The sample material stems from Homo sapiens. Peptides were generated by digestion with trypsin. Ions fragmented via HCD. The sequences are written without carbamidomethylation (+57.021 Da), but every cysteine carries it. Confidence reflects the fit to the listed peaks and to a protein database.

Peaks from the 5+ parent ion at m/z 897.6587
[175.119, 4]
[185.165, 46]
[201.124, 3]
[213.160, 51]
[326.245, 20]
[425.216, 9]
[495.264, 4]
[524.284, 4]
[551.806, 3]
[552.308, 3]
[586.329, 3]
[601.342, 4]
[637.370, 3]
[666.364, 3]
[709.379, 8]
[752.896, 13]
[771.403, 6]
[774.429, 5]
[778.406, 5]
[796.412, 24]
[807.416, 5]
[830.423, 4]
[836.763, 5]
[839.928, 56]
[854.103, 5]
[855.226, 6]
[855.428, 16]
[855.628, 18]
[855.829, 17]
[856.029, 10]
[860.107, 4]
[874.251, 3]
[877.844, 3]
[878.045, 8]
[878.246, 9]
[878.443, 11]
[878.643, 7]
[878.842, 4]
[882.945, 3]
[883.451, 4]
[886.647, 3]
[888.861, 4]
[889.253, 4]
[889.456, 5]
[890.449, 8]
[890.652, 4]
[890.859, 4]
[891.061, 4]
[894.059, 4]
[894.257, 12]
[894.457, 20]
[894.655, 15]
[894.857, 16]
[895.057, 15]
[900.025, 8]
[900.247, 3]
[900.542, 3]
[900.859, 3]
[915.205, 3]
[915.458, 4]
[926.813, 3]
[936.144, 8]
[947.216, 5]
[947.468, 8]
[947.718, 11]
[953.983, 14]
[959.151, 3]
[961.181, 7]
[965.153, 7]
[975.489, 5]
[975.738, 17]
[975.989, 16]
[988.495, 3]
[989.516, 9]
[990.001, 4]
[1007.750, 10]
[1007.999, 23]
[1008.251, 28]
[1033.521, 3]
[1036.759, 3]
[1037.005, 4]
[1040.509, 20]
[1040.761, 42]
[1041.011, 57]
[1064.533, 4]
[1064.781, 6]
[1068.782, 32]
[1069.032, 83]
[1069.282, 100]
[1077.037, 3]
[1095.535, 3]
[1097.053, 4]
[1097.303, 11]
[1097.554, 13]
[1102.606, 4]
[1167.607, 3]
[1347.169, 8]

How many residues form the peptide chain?
It has 40 residues.

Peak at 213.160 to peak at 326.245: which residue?
With a residue mass of 113.084, leucine or isoleucine (L/I) matches the gap of 113.085.

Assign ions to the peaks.
175.119  y1
185.165  a2
213.160  b2
326.245  b3
425.216  y3
495.264  y8 2+
524.284  y4
551.806  y9 2+
552.308  y9 2+ isotope
586.329  b5
601.342  y10 2+
637.370  y5
709.379  y12 2+
752.896  y13 2+
774.429  y6
778.406  b20 3+
807.416  b21 3+
839.928  y15 2+
855.226  y38 5+
855.428  y38 5+ isotope
855.628  y38 5+ 2nd isotope
855.829  y38 5+ 3rd isotope
860.107  b23 3+
877.844  y39 5+
878.045  y39 5+ isotope
878.246  y39 5+ 2nd isotope
878.443  y39 5+ 3rd isotope
894.059  precursor-H2O 5+
894.257  precursor-NH3 5+
894.457  precursor-NH3 5+ isotope
894.655  precursor-NH3 5+ 2nd isotope
894.857  precursor-NH3 5+ 3rd isotope
936.144  b25 3+
953.983  y17 2+
965.153  b26 3+
989.516  y8
1102.606  y9
1167.607  b10-NH3
1347.169  b24 2+

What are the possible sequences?
VLLMELEEARGNHVIRDEEVSSADISSSSEVISQHLVSYR (0.99)